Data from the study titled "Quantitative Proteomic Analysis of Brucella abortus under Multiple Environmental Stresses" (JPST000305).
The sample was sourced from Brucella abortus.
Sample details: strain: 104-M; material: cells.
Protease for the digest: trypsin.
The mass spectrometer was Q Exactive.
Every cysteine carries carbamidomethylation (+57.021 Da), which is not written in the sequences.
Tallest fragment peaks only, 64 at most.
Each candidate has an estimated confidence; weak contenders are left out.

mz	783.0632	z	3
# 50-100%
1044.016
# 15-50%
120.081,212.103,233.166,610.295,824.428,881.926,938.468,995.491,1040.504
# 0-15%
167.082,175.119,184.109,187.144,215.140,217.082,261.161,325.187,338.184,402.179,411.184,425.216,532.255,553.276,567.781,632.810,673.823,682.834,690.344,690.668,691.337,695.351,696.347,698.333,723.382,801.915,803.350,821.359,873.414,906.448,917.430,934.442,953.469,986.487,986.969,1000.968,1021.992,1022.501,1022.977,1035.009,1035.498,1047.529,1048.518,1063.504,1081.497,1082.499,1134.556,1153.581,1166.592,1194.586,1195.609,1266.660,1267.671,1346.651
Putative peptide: unidentified
Precursor neutral mass: 2346.168 Da